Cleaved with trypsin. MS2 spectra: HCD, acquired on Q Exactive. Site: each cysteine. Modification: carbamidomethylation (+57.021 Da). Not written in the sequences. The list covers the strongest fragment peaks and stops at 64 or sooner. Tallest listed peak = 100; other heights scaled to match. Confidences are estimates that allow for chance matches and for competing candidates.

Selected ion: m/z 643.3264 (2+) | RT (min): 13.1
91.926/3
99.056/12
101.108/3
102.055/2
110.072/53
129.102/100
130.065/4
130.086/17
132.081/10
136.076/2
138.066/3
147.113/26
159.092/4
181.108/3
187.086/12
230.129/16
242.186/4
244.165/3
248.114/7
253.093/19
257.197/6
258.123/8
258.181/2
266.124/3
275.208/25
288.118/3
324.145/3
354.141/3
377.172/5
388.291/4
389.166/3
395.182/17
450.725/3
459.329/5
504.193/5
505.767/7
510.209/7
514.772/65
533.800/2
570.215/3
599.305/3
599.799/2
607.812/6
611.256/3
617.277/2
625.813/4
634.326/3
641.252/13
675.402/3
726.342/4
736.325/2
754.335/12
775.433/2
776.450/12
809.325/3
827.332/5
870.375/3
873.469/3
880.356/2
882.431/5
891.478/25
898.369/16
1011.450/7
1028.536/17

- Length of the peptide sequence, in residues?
  The peptide has 11 residues.

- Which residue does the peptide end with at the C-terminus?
  K, lysine.

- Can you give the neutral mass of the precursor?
  Computed: 1284.638 Da. Method: (m/z − 1.00728) × 2.

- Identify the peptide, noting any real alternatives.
  AWHDTSEAIKK
Confidence in the match: 0.90

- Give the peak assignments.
  101.108: imm K
102.055: imm E
110.072: imm H
129.102: y1-H2O
130.086: y1-NH3
147.113: y1
159.092: imm W
230.129: a2
242.186: internal IK
253.093: internal HD
257.197: y2-H2O
258.123: b2
258.181: y2-NH3
275.208: y2
288.118: internal SEA
324.145: internal WH
354.141: internal HDT
377.172: b3-H2O
388.291: y3
389.166: internal TSEA
395.182: b3
459.329: y4
505.767: y9-H2O^2+
510.209: b4
514.772: y9^2+
607.812: y10^2+
611.256: b5
634.326: precursor-H2O^2+
675.402: y6
776.450: y7
809.325: b7-H2O
827.332: b7
870.375: a8
873.469: y8-H2O
880.356: b8-H2O
891.478: y8
898.369: b8
1011.450: b9
1028.536: y9

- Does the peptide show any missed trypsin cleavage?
  1, on the C-terminal side of K10.

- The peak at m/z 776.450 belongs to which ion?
  At m/z 776.450: y7, corresponding to the last 7 residues (TSEAIKK), charge 1+.

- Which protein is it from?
  Alkyl hydroperoxide reductase C (Cthe_1965, A3DGV4, Acetivibrio thermocellus), residues 81 to 91.

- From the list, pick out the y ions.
  y1, y2, y3, y4, y6, y7, y8, y9 and y10.